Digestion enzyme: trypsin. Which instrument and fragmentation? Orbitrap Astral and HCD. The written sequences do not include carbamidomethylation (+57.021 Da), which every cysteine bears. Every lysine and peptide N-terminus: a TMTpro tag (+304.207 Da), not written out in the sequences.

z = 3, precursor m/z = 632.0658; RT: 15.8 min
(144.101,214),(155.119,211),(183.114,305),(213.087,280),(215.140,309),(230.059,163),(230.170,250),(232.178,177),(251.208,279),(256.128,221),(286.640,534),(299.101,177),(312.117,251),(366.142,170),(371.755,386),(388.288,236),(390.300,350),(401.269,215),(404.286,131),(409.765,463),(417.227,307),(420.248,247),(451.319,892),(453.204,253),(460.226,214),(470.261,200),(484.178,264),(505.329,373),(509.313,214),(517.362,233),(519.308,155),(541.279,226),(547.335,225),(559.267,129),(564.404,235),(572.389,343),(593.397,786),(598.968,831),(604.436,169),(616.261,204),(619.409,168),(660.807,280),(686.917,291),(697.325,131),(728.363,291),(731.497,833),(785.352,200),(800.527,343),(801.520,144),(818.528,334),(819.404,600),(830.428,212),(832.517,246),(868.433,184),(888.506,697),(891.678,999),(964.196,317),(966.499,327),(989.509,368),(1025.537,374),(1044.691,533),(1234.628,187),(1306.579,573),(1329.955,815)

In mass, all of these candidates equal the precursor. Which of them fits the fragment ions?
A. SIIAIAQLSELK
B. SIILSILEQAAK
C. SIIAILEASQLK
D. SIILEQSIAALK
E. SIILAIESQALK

Selected: B, SIILSILEQAAK.

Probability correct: 99%
Peaks accounted for:
  451.319 y1
  593.397 y3
  505.329 b2
  731.497 b4
  818.528 b5
  1044.691 b7
  686.917 y10-NH3²⁺